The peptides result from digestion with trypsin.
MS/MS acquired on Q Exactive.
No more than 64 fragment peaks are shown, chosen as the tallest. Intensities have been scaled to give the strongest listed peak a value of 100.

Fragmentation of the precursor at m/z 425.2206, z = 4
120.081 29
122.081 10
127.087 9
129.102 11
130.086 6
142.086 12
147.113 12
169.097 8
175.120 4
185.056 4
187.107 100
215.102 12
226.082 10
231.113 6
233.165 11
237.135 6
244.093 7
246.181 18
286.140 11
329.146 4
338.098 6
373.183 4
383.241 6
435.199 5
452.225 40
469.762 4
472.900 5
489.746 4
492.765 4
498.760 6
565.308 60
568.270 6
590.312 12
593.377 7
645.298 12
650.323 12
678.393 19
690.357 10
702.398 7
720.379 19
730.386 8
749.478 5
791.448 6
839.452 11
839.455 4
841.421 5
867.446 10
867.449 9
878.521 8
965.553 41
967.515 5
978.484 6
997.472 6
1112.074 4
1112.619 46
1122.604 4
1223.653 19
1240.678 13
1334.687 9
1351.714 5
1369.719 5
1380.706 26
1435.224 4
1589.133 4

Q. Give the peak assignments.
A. 120.081 immonium F; 129.102 y1-18; 130.086 y1-17; 147.113 y1; 187.107 a2; 215.102 b2; 226.082 NE-18 internal; 237.135 HV internal; 244.093 NE internal; 246.181 y2; 329.146 b3; 373.183 SER internal; 383.241 y3; 593.377 y5; 749.478 y6; 878.521 y7; 965.553 y8; 1112.619 y9; 1223.653 y10-17; 1240.678 y10; 1351.714 y11-18; 1369.719 y11

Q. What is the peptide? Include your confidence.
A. DVNEQFSERPIHVK
Confidence: 0.99
Other possibilities: none found

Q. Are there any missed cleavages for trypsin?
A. There are none.